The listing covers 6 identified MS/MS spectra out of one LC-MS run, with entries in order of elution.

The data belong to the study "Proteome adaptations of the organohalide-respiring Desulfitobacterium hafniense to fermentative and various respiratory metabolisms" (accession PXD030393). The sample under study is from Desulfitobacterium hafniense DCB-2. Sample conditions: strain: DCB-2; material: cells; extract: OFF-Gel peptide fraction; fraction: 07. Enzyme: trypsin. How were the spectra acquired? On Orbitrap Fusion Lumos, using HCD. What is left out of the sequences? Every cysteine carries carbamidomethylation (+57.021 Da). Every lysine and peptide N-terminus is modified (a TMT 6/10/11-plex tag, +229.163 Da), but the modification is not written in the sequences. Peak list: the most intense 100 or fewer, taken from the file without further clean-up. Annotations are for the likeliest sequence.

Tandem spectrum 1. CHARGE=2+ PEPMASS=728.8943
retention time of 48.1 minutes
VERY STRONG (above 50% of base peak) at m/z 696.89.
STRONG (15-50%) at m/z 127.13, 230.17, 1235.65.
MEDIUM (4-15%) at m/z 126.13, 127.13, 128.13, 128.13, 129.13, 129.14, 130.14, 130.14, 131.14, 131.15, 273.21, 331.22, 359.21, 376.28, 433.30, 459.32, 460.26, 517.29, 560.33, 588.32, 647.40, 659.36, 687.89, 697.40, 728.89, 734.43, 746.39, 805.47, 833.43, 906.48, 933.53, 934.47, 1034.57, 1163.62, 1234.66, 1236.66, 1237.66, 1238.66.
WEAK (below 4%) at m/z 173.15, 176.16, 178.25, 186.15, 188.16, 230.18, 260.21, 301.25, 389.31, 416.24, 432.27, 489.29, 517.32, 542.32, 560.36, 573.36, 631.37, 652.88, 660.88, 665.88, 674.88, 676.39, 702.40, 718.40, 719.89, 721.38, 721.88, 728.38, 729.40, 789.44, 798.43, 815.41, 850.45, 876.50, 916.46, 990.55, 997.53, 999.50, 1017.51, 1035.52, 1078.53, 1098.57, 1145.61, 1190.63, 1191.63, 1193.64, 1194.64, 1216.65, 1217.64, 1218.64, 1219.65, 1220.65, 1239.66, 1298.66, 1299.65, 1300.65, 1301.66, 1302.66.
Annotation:
696.89,parent-CH4SO²⁺
230.17,intact tag
127.13,reporter
129.13,reporter
697.40,parent-CH4SO²⁺ iso1
128.13,reporter
728.89,parent²⁺
126.13,reporter
131.15,reporter
359.21,b1
130.14,reporter
129.14,reporter
127.13,reporter
131.14,reporter
130.14,reporter
1034.57,y9-CH4SO
659.36,b5
588.32,b4
128.13,reporter
746.39,b6
734.43,y5-CH4SO
331.22,a1
376.28,y1
517.29,b3
933.53,y8-CH4SO
459.32,y2-CH4SO
805.47,y6-CH4SO
560.33,a4
460.26,b2
934.47,b8
906.48,a8
833.43,b7
647.40,y4-CH4SO
560.36,y3-CH4SO
1017.51,b9-CH4SO
718.40,a6
916.46,b8-H2O
432.27,a2
876.50,y7-CH4SO
631.37,a5
729.40,parent²⁺ iso1
815.41,b7-H2O
1098.57,y9
798.43,y5
719.89,parent-H2O²⁺
997.53,y8
489.29,a3
Sequence: ETGAASSTM[Oxidation]K
Confidence in the match: 0.99

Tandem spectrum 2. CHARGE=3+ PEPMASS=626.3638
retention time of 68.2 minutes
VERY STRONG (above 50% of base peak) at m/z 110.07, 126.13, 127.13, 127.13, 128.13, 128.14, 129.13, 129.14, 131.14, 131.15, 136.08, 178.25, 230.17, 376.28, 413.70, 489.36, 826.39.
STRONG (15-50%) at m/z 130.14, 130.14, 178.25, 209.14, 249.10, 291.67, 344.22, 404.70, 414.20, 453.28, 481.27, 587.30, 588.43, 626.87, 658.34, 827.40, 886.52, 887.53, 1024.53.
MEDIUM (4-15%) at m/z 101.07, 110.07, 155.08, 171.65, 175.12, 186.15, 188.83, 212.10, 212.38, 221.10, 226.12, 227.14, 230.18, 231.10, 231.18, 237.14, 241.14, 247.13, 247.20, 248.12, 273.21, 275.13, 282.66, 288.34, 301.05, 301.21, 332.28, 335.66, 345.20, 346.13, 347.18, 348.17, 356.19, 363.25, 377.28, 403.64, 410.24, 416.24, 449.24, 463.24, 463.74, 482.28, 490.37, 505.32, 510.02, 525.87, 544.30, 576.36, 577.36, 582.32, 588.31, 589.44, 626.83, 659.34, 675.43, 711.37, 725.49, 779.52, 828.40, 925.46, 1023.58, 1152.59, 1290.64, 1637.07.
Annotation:
110.07,immonium H
230.17,intact tag
413.70,b5²⁺
127.13,reporter
489.36,y2
826.39,b5
376.28,y1
131.14,reporter
129.13,reporter
131.15,reporter
129.14,reporter
126.13,reporter
127.13,reporter
128.13,reporter
128.14,reporter
130.14,reporter
414.20,b5²⁺ iso1
588.43,y3
130.14,reporter
344.22,b1
827.40,b5 iso1
404.70,b5-H2O²⁺
481.27,b2
209.14,HV-CO internal
1024.53,b7
291.67,b3²⁺
453.28,a2
463.24,b6²⁺
490.37,y2 iso1
925.46,b6
356.19,b4²⁺
725.49,y4
463.74,b6²⁺ iso1
231.18,intact tag iso1
377.28,y1 iso1
482.28,b2 iso1
241.14,b2²⁺
282.66,b3-H2O²⁺
347.18,b4-H2O²⁺
346.13,TED internal
582.32,b3
237.14,HV internal
589.44,y3 iso1
828.40,b5 iso2
711.37,b4
1152.59,b8
363.25,y4²⁺
231.10,TE internal
101.07,immonium Q
Sequence: NHTEDVVQHVLK
Confidence in the match: 0.99

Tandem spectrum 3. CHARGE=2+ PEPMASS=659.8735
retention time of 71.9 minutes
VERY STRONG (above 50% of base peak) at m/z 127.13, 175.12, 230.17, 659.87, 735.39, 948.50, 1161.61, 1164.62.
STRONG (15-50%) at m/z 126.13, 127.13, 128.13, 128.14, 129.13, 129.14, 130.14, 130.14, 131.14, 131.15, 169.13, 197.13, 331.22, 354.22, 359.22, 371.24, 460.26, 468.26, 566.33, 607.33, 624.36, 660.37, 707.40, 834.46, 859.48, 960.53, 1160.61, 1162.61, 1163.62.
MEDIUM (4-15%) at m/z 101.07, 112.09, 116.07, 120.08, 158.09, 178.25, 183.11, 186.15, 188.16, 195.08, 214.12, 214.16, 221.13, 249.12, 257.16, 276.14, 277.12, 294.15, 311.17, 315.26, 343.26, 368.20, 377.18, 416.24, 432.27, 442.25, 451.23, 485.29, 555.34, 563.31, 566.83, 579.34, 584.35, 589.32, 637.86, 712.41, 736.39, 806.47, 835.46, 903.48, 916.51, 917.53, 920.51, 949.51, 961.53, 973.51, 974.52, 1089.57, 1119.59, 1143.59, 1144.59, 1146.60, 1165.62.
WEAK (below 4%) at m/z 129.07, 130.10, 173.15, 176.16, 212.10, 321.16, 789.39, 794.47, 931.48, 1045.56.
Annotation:
735.39,b4
659.87,parent²⁺
175.12,y1
230.17,intact tag
948.50,b6
127.13,reporter
127.13,reporter
131.15,reporter
128.13,reporter
129.13,reporter
607.33,b3
130.14,reporter
131.14,reporter
126.13,reporter
354.22,y3-NH3
129.14,reporter
130.14,reporter
128.14,reporter
460.26,b2
834.46,b5
960.53,y8
359.22,b1
169.13,PV-CO internal
468.26,y4-NH3
707.40,a4
331.22,a1
660.37,parent²⁺ iso1
371.24,y3
859.48,y7
197.13,PV internal
120.08,immonium F
158.09,y1-NH3
579.34,a3
736.39,b4 iso1
257.16,y2-NH3
249.12,TF internal
221.13,TF-CO internal
276.14,FQ internal
485.29,y4
949.51,b6 iso1
712.41,y6
377.18,TFQ internal
806.47,a5
432.27,a2
961.53,y8 iso1
584.35,y5
920.51,a6
589.32,b3-H2O
311.17,VNP internal
101.07,immonium Q
835.46,b5 iso1
214.12,VN internal
442.25,b2-H2O
112.09,immonium R-NH3
1045.56,b7
212.10,NP internal
931.48,b6-NH3
Sequence: ETFQVNPVR
Confidence in the match: 0.99

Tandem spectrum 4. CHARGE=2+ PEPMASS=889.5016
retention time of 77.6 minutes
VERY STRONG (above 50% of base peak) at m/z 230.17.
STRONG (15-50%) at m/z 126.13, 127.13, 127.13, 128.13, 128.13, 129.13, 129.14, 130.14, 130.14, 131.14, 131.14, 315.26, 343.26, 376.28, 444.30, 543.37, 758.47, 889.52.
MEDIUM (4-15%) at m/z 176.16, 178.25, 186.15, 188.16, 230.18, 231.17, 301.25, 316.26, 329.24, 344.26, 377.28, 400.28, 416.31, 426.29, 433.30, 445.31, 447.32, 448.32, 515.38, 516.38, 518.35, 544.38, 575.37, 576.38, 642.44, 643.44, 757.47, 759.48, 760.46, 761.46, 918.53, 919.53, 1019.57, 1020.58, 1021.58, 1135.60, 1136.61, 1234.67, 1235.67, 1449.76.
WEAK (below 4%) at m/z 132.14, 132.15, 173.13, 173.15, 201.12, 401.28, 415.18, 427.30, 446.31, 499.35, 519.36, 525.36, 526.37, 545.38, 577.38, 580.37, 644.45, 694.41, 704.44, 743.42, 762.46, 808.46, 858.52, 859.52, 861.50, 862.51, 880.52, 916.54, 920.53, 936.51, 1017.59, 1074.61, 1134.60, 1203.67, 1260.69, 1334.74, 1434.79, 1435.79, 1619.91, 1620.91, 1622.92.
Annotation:
230.17,intact tag
131.14,reporter
130.14,reporter
128.13,reporter
127.13,reporter
127.13,reporter
131.14,reporter
129.14,reporter
129.13,reporter
130.14,reporter
126.13,reporter
128.13,reporter
376.28,y1
231.17,intact tag iso1
301.25,a1
329.24,b1
377.28,y1 iso1
1449.76,y11
426.29,b2
433.30,y2
743.42,b5
936.51,y6
808.46,y5
580.37,y3
132.14,reporter iso1
427.30,b2 iso1
132.15,reporter iso1
694.41,y4
Sequence: VPSTEVQNNFGK
Confidence in the match: 0.90
Probable second peptide in the scan: LTVVDTGTGQGAAK [z=2] - b2 444.30, y2 447.32, y3 518.35, b3 543.37, y4 575.37, b4 642.44, b5 757.47, y6 760.46, b6 858.52, y7 861.50, y8 918.53, y9 1019.57, y10 1134.60

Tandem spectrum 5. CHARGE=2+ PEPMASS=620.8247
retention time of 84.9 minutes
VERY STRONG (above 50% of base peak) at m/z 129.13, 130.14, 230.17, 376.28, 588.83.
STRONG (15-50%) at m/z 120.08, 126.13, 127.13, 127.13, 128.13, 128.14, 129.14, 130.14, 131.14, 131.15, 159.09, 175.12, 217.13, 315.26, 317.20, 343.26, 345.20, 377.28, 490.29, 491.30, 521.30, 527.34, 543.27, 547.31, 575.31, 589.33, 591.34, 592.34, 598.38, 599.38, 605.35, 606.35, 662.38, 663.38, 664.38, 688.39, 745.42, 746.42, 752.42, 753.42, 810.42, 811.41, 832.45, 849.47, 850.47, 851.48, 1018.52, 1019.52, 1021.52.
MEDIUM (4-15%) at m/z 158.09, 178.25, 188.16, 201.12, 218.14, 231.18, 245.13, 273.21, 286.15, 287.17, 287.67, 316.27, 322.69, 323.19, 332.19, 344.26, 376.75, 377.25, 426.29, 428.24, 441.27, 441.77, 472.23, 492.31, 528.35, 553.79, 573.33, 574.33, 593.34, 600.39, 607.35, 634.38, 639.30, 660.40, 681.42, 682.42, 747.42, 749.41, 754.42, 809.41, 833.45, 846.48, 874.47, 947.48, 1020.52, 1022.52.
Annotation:
588.83,parent-CH4SO²⁺
230.17,intact tag
129.13,reporter
130.14,reporter
131.14,reporter
129.14,reporter
130.14,reporter
127.13,reporter
128.13,reporter
128.14,reporter
131.15,reporter
126.13,reporter
832.45,y6-CH4SO
688.39,b4-CH4SO
127.13,reporter
159.09,immonium W
175.12,y1
589.33,parent-CH4SO²⁺ iso1
575.31,b3-CH4SO
345.20,b1
317.20,a1
120.08,immonium F
231.18,intact tag iso1
428.24,b2-CH4SO
286.15,y2-NH3
472.23,y3-NH3
874.47,b5-CH4SO
833.45,y6-CH4SO iso1
749.41,y5
639.30,b3
158.09,y1-NH3
Sequence: DM[Oxidation]FLWQR
Confidence in the match: 0.90
Probable second peptide in the scan: IM[Oxidation]TAM[Oxidation]VTPFNDK [z=3] - y1 376.28, b2 490.29, y2 491.30, b3 591.34, y3 605.35, b4 662.38, y4 752.42, b5 809.41, y5 849.47

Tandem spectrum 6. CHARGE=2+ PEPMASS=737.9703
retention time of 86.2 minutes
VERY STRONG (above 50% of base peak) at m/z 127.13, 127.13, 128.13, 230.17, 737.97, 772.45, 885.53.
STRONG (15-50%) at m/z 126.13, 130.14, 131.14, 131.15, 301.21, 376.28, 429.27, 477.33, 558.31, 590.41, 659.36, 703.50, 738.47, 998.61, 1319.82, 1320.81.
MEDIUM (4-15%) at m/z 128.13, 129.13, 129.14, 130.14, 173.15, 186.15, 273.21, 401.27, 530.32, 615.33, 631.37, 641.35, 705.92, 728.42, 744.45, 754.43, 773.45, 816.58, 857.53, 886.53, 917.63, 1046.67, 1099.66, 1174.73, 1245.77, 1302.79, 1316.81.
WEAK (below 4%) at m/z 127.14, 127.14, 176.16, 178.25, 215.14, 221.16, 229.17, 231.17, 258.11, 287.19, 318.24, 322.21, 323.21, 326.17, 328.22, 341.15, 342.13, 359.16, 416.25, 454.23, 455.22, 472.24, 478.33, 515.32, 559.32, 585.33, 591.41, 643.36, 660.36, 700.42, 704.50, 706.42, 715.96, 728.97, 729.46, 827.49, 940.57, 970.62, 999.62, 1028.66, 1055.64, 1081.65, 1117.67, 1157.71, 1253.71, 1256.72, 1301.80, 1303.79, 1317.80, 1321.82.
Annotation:
737.97,parent²⁺
128.13,reporter
127.13,reporter
127.13,reporter
230.17,intact tag
885.53,b6
772.45,b5
659.36,b4
131.15,reporter
477.33,y2
126.13,reporter
558.31,b3
301.21,b1
376.28,y1
998.61,b7
590.41,y3
429.27,b2
703.50,y4
738.47,parent²⁺ iso1
131.14,reporter
130.14,reporter
530.32,a3
130.14,reporter
273.21,a1
917.63,y6
744.45,a5
816.58,y5
128.13,reporter
129.13,reporter
631.37,a4
754.43,b5-H2O
129.14,reporter
1046.67,y7
886.53,b6 iso1
1174.73,y8
857.53,a6
401.27,a2
641.35,b4-H2O
1099.66,b8
773.45,b5 iso1
999.62,b7 iso1
728.97,parent-H2O²⁺
258.11,QE internal
729.46,parent-NH3²⁺
660.36,b4 iso1
341.15,QET-H2O internal
359.16,QET internal
704.50,y4 iso1
970.62,a7
231.17,intact tag iso1
478.33,y2 iso1
215.14,TL internal
591.41,y3 iso1
472.24,QETL internal
328.22,TLL internal
1081.65,b8-H2O
1157.71,y8-NH3
515.32,y7-NH3²⁺
127.14,reporter
559.32,b3 iso1
1028.66,y7-H2O
127.14,reporter
Sequence: AQETLLITK
Confidence in the match: 0.99